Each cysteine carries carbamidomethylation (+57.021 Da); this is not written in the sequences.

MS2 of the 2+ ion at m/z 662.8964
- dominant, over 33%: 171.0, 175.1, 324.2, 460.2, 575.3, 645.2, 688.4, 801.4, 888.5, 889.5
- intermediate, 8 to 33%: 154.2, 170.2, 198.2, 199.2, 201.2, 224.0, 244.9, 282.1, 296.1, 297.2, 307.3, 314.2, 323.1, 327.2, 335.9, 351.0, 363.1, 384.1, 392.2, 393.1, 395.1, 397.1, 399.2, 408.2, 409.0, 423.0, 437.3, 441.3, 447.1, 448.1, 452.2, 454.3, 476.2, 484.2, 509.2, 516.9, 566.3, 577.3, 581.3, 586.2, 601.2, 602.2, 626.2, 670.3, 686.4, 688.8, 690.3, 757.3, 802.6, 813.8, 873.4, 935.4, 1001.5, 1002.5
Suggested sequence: (pyro)-QVLLSLIDTAIR (confidence 99%)
PTMs: cyclisation to pyroglutamate on the N-terminus; Chemical formula: C60H105N15O18; Error: +1.5 ppm; Intensity explained: 39%; Bond coverage: 7 of 11; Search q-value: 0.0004; From protein: histidine kinase (Tery_1644, Q115A6); Protein's organism: Trichodesmium erythraeum
Assignments: y1 +R at 175.1, y4 +TAI at 460.2, y5 +D at 575.3, y6 +I at 688.4, y7 +L at 801.4, y8 +S at 888.5, y9 +L at 1001.5, b3 +(pyro)-QVL at 324.2, b4 +L at 437.3, a3 at 296.1, y8 iso1 at 889.5

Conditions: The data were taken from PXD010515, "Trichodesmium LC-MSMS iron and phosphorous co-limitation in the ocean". The sample originates from Trichodesmium erythraeum IMS101. Recorded for this sample: strain: IMS101. The protease here was trypsin. The instrument used was Orbitrap Fusion. Fragment m/z values are accurate only to about 0.5.